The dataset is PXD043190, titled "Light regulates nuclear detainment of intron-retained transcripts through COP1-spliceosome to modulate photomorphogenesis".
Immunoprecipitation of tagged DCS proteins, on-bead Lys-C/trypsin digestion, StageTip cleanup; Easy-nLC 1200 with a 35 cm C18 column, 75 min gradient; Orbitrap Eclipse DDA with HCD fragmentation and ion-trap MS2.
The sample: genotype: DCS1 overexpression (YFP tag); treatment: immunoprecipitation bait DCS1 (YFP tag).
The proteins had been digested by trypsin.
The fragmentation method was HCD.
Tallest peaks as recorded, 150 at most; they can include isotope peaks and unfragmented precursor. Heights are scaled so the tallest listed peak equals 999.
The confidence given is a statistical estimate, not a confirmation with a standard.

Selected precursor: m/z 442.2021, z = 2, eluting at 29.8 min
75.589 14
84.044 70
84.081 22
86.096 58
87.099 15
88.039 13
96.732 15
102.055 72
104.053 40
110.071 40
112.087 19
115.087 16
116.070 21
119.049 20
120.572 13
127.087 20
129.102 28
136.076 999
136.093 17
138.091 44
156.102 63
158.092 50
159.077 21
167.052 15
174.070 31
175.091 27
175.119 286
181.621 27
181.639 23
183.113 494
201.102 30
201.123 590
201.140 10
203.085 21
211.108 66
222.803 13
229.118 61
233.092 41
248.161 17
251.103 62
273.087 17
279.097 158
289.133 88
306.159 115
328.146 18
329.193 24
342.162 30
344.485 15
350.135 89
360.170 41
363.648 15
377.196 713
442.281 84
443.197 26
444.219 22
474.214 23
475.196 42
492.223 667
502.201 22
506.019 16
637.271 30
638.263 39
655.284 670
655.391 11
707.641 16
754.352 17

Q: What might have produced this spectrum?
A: EVYDAMR
Certainty: 99%

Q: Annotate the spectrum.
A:
136.076  immonium Y
377.196  y3
655.284  y5
492.223  y4
201.123  a2
175.119  y1
279.097  internal-YD
306.159  y2
350.135  internal-YDA
289.133  y2-NH3
102.055  a1
84.044  immonium E-H2O
211.108  b2-H2O
251.103  internal-YD-CO
229.118  b2
158.092  y1-NH3
475.196  y4-NH3
360.170  y3-NH3
104.053  immonium M
638.263  y5-NH3
637.271  y5-H2O
175.091  internal-AM-CO
474.214  y4-H2O
203.085  internal-AM
112.087  immonium R-NH3
328.146  y5 2+
754.352  y6
88.039  immonium D

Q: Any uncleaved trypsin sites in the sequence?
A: Zero.

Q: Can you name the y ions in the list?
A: y1, y2, y3, y4, y5 and y6.

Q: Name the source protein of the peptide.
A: Eukaryotic translation initiation factor 3 subunit C (TIF3C1, O49160), residues 428 to 434 (not unique: other genes encoding it, 3).

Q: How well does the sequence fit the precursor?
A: The computed m/z is 442.2026; the error is therefore -1.0 ppm.